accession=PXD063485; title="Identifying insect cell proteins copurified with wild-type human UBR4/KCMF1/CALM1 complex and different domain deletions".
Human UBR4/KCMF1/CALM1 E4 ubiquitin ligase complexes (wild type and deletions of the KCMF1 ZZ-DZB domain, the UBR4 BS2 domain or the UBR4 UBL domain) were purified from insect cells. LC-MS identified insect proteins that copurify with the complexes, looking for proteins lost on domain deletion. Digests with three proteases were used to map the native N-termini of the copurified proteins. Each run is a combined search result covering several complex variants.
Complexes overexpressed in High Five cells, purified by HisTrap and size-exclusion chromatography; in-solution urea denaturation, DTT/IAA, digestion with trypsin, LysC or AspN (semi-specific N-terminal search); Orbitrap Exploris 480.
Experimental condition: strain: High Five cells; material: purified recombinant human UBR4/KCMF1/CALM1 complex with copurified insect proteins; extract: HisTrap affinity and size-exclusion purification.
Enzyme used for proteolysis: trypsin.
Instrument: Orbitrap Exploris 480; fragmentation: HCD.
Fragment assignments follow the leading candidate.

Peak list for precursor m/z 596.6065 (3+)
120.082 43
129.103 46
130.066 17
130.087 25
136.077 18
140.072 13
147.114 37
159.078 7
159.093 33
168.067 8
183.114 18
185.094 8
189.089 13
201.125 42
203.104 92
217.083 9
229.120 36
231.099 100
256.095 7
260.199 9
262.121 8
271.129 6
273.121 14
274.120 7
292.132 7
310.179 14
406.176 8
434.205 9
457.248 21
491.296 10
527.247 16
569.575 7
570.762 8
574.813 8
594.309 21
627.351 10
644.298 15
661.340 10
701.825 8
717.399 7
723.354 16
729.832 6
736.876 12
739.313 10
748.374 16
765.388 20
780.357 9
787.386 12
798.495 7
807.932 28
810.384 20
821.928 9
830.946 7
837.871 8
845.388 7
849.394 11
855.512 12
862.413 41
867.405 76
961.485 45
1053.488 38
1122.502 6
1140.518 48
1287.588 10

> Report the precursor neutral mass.
1786.798 Da; that is (m/z − 1.00728) times 3.

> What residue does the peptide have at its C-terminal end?
K = lysine.

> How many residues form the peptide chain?
It has 16 residues.

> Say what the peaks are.
- 147.114: y1
- 491.296: y4
- 594.309: y5
- 723.354: y6
- 810.384: y7
- 867.405: y8
- 434.205: y8(2+)
- 1053.488: y9
- 527.247: y9(2+)
- 1140.518: y10
- 570.762: y10(2+)
- 1287.588: y11
- 644.298: y11(2+)
- 729.832: y13(2+)
- 780.357: y14(2+)
- 837.871: y15(2+)
- 229.120: b2
- 129.103: y1-H2O
- 130.087: y1-NH3
- 849.394: y8-H2O
- 1122.502: y10-H2O
- 201.125: a2
- 159.078: TG internal
- 189.089: ST internal
- 217.083: DT internal
- 262.121: NF internal
- 273.121: TGN internal
- 274.120: SW internal
- 406.176: GNFS internal
- 120.082: imm F
- 159.093: imm W

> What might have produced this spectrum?
1. LDTGNFSWGSECSTRK (near certain)

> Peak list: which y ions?
y1, y4, y5, y6, y7, y8, y9, y10, y11, y13, y14 and y15.

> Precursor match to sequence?
By calculation the m/z is 596.6054, which means an error of +1.8 ppm.

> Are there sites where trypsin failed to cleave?
1 (after R15).

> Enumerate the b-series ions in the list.
b2.